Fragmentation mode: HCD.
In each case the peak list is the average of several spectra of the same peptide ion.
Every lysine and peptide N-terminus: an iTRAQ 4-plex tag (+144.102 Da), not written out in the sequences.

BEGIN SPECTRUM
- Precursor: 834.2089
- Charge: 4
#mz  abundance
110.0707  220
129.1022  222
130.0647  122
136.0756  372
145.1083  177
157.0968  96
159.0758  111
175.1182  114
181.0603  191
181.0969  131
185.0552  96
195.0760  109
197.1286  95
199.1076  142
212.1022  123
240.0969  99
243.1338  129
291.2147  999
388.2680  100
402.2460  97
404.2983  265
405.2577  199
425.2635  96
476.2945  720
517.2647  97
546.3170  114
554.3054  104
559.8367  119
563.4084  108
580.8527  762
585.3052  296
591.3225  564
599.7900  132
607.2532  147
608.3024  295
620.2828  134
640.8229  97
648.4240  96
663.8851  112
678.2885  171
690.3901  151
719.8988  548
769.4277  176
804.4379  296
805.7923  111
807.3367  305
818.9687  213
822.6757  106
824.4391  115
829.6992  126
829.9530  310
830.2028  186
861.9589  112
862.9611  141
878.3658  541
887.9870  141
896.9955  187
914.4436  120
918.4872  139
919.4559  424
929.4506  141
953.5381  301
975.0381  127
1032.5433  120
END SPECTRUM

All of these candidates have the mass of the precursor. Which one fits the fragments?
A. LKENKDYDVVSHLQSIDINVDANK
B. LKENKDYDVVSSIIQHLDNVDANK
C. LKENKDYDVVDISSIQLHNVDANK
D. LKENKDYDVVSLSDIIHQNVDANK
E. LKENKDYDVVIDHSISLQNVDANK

B fits best.

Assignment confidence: near certain, 99%
Ions assigned: 110.0707 -> immonium H, 136.0756 -> immonium Y, 145.1083 -> cleaved tag, 291.2147 -> y1, 402.2460 -> int(KE), 405.2577 -> y2, 476.2945 -> y3, 546.3170 -> b10^3, 580.8527 -> b6^2, 585.3052 -> y9^2, 591.3225 -> y4, 640.8229 -> y10-NH3^2, 690.3901 -> y5, 719.8988 -> b8^2, 769.4277 -> b9^2, 804.4379 -> y6, 805.7923 -> b17^3, 818.9687 -> b10^2, 829.6992 -> precursor-H2O^4, 829.9530 -> precursor-NH3^4, 830.2028 -> precursor-NH3^4 iso1, 896.9955 -> b12-H2O^2, 919.4559 -> y7, 1032.5433 -> y8